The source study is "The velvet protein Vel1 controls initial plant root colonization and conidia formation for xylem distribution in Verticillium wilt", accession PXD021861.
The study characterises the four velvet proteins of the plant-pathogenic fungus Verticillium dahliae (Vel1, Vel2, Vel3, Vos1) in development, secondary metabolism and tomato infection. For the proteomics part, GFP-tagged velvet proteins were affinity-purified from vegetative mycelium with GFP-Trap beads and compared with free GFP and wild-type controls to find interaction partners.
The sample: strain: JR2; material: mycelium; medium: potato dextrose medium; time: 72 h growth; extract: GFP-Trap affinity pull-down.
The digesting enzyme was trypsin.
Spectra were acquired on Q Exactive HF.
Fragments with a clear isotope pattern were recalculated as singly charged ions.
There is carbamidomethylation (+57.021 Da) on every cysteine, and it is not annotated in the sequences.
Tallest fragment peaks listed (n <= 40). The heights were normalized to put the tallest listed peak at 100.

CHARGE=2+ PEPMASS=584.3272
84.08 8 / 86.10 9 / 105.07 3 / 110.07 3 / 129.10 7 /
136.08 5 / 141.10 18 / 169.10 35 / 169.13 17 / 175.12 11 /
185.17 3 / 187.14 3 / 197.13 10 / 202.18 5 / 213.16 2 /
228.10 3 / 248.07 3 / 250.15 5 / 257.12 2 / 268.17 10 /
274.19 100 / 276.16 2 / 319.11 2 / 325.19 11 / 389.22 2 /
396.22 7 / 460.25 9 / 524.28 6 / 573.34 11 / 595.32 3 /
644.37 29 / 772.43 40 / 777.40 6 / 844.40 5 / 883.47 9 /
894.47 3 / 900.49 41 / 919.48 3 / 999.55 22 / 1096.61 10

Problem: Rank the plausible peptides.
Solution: APVQQAIADVR, confident

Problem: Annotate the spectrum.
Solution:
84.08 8 unknown / 86.10 9 immonium L/I / 105.07 3 unknown / 110.07 3 unknown / 129.10 7 unknown /
136.08 5 unknown / 141.10 18 a2 / 169.10 35 b2 / 169.13 17 int. PV-CO / 175.12 11 y1 /
185.17 3 unknown / 187.14 3 unknown / 197.13 10 int. PV / 202.18 5 unknown / 213.16 2 unknown /
228.10 3 unknown / 248.07 3 unknown / 250.15 5 b3-H2O / 257.12 2 int. QQ / 268.17 10 b3 /
274.19 100 y2 / 276.16 2 unknown / 319.11 2 unknown / 325.19 11 int. PVQ / 389.22 2 y3 /
396.22 7 b4 / 460.25 9 y4 / 524.28 6 b5 / 573.34 11 y5 / 595.32 3 b6 /
644.37 29 y6 / 772.43 40 y7 / 777.40 6 unknown / 844.40 5 unknown / 883.47 9 y8-NH3 /
894.47 3 b9 / 900.49 41 y8 / 919.48 3 unknown / 999.55 22 y9 / 1096.61 10 y10

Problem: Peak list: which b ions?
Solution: b2, b3, b4, b5, b6 and b9.

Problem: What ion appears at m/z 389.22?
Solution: For m/z 389.22, the assignment is y3: the last 3 residues (DVR), charge 1+.

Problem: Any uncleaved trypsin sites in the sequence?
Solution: It has none.

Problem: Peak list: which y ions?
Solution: y1, y2, y3, y4, y5, y6, y7, y8, y9 and y10.